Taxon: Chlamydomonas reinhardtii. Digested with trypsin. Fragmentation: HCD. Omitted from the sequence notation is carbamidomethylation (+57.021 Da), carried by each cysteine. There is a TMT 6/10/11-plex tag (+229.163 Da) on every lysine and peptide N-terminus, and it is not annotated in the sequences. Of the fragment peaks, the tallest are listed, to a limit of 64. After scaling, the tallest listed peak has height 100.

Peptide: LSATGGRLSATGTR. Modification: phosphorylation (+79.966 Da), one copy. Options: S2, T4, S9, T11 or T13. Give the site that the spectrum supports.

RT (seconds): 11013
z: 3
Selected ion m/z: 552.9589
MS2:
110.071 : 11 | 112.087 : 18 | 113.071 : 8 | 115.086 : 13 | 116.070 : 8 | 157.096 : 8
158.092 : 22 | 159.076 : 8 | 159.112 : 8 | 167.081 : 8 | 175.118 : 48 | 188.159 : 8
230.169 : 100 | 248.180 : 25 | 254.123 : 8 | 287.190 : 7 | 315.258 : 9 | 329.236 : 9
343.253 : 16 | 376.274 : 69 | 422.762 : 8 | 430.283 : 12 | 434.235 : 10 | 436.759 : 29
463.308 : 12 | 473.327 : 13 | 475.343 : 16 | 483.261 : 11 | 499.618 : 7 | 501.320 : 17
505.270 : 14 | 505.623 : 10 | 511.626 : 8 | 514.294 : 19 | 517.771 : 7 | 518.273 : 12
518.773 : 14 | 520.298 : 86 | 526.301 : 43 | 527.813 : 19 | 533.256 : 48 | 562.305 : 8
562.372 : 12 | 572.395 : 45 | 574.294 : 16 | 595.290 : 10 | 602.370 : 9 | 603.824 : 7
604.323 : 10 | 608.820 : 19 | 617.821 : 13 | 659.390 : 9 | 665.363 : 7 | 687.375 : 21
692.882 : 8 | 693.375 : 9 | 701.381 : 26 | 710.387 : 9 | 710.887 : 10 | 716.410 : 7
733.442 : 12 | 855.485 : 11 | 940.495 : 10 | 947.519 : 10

The fragment evidence, y4 at 434.235 and y5 at 505.270, agrees with S9 but not with T11. There is a fit between y4 at 434.235 and y5 at 505.270 and S9, and none between y4 at 434.235 and y5 at 505.270 and T13. Looking at b7^2+ at 436.759, b4 at 602.370 and b5 at 659.390, the match is with S9, not with T4. Modified at S9: LSATGGRLS[Phospho]ATGTR.

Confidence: almost certain, 99%
Peaks accounted for: 230.17 tag ion, 520.30 parent-H3PO4^3+, 175.12 y1, 436.76 b7^2+, 158.09 y1-NH3, 687.38 y7-H3PO4, 608.82 y13-H3PO4^2+, 527.81 b9-H3PO4^2+, 112.09 imm R-NH3, 501.32 b3, 343.25 b1, 574.29 y6-H3PO4, 505.27 y5, 473.33 a3, 430.28 b2, 855.49 b7-NH3, 434.24 y4, 315.26 a1, 602.37 b4, 659.39 b5, 692.88 b13-H3PO4^2+, 716.41 b6